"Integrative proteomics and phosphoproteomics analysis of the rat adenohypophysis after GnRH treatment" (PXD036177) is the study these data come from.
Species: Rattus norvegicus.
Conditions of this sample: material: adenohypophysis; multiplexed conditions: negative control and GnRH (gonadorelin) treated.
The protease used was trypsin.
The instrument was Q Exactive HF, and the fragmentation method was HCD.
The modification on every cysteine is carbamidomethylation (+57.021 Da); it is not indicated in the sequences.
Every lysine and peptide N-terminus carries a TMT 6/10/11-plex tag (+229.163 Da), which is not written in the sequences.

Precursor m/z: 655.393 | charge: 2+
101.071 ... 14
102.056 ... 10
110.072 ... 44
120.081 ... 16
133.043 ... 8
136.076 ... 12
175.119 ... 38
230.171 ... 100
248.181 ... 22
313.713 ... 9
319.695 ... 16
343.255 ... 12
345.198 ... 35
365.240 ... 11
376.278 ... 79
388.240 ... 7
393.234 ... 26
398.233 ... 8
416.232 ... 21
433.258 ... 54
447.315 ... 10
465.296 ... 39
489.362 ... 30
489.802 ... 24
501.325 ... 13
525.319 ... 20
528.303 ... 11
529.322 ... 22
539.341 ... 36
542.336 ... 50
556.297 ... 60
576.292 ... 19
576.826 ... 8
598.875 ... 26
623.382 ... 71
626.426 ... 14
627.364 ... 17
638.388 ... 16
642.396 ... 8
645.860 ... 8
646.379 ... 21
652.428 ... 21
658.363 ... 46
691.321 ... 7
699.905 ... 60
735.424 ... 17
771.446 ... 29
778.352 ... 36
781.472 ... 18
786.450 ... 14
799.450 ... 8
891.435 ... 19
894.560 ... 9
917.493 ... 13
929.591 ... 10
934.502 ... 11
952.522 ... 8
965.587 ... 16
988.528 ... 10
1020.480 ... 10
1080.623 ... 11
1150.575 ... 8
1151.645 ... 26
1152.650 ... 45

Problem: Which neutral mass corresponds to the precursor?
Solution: By the relation M = (m/z − 1.00728) × 2, M is 1308.771 Da.

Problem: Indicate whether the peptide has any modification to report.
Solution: No, there is none to report.

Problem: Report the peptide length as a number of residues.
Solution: 7 amino acid residues.

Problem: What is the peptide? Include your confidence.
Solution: DALEIYK (prob. 99%)

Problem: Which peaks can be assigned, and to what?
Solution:
376.278 → y1
539.341 → y2
652.428 → y3
781.472 → y4
894.560 → y5
965.587 → y6
345.198 → b1
416.232 → b2
529.322 → b3
658.363 → b4
771.446 → b5
934.502 → b6
388.240 → a2
501.325 → a3
646.379 → precursor-H2O^2+
102.056 → immonium E
136.076 → immonium Y
230.171 → whole tag
Probably co-isolated: LASHLNLAMCHLK, charge 3, m/z 656.04; its peaks: y2 489.362, b4 638.388, y4 786.450, y5 917.493, y6 988.528